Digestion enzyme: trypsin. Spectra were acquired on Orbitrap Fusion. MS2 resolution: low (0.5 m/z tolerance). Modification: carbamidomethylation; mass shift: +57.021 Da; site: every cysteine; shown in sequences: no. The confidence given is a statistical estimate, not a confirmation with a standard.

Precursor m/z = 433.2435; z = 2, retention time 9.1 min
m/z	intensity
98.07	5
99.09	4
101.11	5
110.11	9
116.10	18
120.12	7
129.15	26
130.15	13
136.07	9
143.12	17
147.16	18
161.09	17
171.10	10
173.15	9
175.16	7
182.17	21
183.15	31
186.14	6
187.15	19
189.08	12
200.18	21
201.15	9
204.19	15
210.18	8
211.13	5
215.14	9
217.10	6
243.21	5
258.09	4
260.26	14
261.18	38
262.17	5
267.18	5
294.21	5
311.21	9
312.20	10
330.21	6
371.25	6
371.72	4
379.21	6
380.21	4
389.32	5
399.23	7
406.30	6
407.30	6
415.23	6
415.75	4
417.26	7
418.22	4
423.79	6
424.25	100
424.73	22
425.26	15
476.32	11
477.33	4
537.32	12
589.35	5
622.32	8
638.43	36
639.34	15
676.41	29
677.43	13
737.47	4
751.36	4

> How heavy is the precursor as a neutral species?
Evaluating 2 × (m/z − 1.00728) gives 864.472 Da.

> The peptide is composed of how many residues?
Residues: 8.

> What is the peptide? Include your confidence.
QVTIYGGK
Match confidence: 0.99

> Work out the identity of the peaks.
a1 at 101.11 | y1-18 at 129.15 | imm(Y) at 136.07 | y1 at 147.16 | y2-18 at 186.14 | y2-17 at 187.15 | a2 at 200.18 | y2 at 204.19 | b2-18 at 210.18 | y3-18 at 243.21 | y3 at 261.18 | b3-18 at 311.21 | b3-17 at 312.20 | y5 at 537.32 | y6 at 638.43 | y6 isotope at 639.34 | y7 at 737.47

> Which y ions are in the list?
y1, y2, y3, y5, y6 and y7.

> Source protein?
NAD-dependent epimerase/dehydratase (Nmar_0121, A9A160), residues 191 to 198.

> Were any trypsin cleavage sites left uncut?
Zero.